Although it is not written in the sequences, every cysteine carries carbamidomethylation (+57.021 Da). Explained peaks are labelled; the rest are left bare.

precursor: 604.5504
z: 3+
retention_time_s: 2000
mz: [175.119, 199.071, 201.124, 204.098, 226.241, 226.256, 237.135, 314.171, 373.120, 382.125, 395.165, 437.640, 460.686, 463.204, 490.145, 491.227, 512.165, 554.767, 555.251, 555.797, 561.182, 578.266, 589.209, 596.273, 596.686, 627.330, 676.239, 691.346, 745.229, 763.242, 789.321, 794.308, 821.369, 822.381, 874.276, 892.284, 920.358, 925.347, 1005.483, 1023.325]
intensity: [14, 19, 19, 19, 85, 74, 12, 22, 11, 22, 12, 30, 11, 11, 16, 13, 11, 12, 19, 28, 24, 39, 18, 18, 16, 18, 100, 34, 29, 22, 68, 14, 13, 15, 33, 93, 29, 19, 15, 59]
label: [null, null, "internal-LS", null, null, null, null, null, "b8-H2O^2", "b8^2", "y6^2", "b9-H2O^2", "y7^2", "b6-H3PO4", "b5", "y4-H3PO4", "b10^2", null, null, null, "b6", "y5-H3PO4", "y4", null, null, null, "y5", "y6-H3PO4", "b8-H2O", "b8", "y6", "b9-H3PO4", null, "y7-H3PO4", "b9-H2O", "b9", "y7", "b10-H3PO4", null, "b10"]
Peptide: HGS[Phospho]AGADSEMLSM[Oxidation]S[Phospho]QK
Reliability: fairly high
Close rivals: none in contention
Mods: phosphorylation on S3, oxidation on M13 and phosphorylation on S14; Calculated monoisotopic mass: 1810.6304 Da; Bonds covered: 7 of 15

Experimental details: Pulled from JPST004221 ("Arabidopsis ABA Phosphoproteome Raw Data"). Species of origin: Arabidopsis thaliana. For digestion, trypsin was used. Run on Q Exactive, fragmented with HCD.